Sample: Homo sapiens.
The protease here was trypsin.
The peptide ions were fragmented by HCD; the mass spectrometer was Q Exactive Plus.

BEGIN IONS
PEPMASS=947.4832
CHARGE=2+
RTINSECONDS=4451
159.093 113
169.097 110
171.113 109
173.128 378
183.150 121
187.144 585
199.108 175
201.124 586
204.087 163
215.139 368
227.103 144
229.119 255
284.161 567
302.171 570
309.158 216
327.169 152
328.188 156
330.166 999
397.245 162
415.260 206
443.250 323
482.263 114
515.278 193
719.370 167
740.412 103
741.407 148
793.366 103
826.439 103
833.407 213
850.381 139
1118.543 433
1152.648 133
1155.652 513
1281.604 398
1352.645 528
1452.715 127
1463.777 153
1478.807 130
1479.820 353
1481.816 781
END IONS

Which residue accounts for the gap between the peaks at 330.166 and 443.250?
The gap equals 113.084 and corresponds to leucine or isoleucine (L/I), which has a residue mass of 113.084.

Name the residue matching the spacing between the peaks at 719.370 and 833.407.
The gap amounts to 114.037; the matching residue is asparagine (N) at residue mass 114.043.

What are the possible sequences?
TIDLVAYGDINGFSAMAK[Label:13C(6)15N(2)] - 99%

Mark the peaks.
171.113 -> int. VA, 187.144 -> a2, 201.124 -> int. ID-CO, 215.139 -> b2, 229.119 -> int. ID, 302.171 -> a3, 328.188 -> int. DLV, 330.166 -> b3, 443.250 -> b4, 515.278 -> y5, 719.370 -> y7, 833.407 -> y8, 1118.543 -> y11, 1281.604 -> y12, 1352.645 -> y13

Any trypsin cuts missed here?
The peptide contains none.

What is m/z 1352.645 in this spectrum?
Ion: y13. m/z: 1352.645. Corresponds to the last 13 residues (AYGDINGFSAMAK), charge 1+.